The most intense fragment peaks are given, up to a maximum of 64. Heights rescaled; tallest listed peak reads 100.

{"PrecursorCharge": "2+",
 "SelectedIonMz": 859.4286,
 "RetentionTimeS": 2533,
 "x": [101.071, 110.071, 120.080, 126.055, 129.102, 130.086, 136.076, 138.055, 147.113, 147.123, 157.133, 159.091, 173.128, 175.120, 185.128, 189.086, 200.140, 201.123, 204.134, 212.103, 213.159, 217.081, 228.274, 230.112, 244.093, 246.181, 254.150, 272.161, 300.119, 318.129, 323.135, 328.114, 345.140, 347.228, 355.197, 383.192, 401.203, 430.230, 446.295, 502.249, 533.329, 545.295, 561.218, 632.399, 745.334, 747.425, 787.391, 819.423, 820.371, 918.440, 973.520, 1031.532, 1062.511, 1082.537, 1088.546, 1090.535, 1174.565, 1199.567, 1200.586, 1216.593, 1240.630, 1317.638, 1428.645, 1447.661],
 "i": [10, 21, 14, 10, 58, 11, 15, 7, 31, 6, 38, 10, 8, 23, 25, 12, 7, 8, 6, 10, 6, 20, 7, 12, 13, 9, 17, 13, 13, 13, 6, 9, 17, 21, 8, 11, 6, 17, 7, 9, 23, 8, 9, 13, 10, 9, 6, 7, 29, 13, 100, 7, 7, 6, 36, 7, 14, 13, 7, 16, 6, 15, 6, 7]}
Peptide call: ALSETQDPDDISVTVK (prob. 99%)
PTMs: none
Cleavages seen: 11 of 15
Neutral mass: 1716.843 Da
Residues the ladder does not order: A1-L2, P8-I11
Explained peaks: y1 at 147.113; y2 at 246.181; y3 at 347.228; y4 at 446.295; y5 at 533.329; y9 at 973.520; y10 at 1088.546; y11 at 1216.593; y12 at 1317.638; b2 at 185.128; b3 at 272.161; b4 at 401.203; b5 at 502.249; b7 at 745.334; y1-18 at 129.102; y1-17 at 130.086; y8-17^2+ at 430.230; y11-17 at 1199.567; b3-18 at 254.150; b4-18 at 383.192; a2 at 157.133; internal LS-28 at 173.128; internal SE-28 at 189.086; internal LS at 201.123; internal TQ-18 at 212.103; internal SE at 217.081; internal TQ at 230.112; internal QD at 244.093; internal SET-18 at 300.119; internal SET at 318.129; internal DPD at 328.114; internal TQD at 345.140; Imm-Q at 101.071

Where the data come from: Sample conditions: organism: Halichondria panicea; material: dissociated sponge cells. enzyme=trypsin. The mass spectrometer used was Q Exactive Plus, with HCD as the fragmentation method.